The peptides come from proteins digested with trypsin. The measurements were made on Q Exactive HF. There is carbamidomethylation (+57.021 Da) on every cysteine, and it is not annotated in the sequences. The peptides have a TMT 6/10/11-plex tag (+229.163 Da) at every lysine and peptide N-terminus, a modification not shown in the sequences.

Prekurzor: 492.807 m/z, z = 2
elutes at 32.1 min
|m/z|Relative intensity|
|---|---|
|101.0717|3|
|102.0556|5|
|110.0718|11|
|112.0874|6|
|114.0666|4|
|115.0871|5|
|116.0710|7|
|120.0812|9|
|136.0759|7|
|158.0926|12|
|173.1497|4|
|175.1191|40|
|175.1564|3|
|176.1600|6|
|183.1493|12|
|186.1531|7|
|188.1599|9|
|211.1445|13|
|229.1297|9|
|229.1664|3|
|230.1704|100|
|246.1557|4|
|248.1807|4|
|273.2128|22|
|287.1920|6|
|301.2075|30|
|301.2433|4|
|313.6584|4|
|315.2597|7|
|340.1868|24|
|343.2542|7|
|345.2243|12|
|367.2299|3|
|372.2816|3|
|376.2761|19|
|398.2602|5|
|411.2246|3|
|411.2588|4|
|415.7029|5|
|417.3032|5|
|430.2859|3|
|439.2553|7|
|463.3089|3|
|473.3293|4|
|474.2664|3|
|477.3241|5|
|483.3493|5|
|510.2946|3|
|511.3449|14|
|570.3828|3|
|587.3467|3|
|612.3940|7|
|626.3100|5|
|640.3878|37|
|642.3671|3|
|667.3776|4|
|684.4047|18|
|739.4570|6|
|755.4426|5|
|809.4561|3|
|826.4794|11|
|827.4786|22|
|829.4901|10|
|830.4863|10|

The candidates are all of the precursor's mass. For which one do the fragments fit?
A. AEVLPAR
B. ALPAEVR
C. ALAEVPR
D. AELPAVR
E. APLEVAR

(E)
Totals of matched b and y ions: 5 for A, 5 for B, 3 for C, 5 for D and 11 for E.

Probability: 0.99
Fragment assignments:
imm(E): 102.0556
imm(R-NH3): 112.0874
y1-NH3: 158.0926
y1: 175.1191
y2-NH3: 229.1297
intact tag: 230.1704
y2: 246.1557
a1: 273.2128
b1: 301.2075
int PLE: 340.1868
y3: 345.2243
b2: 398.2602
int PLEV: 439.2553
y4: 474.2664
a3: 483.3493
int PLEVA: 510.2946
b3: 511.3449
y5: 587.3467
a4: 612.3940
b4: 640.3878
y6-NH3: 667.3776
y6: 684.4047
b5: 739.4570